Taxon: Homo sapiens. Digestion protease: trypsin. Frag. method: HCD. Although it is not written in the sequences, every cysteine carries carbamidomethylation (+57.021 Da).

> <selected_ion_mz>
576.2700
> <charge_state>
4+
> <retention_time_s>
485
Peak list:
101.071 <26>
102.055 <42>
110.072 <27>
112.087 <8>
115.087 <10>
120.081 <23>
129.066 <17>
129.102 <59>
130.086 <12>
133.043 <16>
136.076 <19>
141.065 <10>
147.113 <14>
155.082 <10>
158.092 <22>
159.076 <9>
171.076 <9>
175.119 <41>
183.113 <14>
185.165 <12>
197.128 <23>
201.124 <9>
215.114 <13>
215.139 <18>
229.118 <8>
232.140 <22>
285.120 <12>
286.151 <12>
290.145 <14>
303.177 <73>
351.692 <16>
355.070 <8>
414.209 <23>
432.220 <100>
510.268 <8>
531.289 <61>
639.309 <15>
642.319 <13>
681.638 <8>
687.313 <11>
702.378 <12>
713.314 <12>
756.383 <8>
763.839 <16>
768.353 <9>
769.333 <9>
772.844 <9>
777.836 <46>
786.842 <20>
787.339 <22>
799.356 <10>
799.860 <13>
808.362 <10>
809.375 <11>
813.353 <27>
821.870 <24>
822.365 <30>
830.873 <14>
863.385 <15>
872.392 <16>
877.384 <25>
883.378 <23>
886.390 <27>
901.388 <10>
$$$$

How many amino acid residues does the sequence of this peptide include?
It has 19 residues.

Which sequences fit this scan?
EIEREEDEQREEAQVEAGR
Probability correct: 0.99

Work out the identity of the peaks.
175.12 = y1, 232.14 = y2, 303.18 = y3, 432.22 = y4, 531.29 = y5, 687.31 = y17+++, 901.39 = b7, 786.84 = b12++, 822.37 = b13++, 886.39 = b14++, 158.09 = y1-NH3, 215.11 = y2-NH3, 286.15 = y3-NH3, 414.21 = y4-H2O, 642.32 = y6-NH3, 510.27 = b4-H2O, 639.31 = b5-H2O, 768.35 = b6-H2O, 769.33 = b6-NH3, 883.38 = b7-H2O, 713.31 = b11-H2O++, 777.84 = b12-H2O++, 813.35 = b13-H2O++, 877.38 = b14-H2O++, 102.06 = a1, 215.14 = a2, 129.07 = internal-AG, 201.12 = internal-VE-CO, 229.12 = internal-VE, 101.07 = Imm-Q, 112.09 = Imm-R-NH3, 787.34 = b12++ isotope

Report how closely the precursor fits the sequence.
The mass error is +1.7 ppm, as the calculated m/z is 576.2690.

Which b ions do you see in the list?
b7, b12, b13 and b14.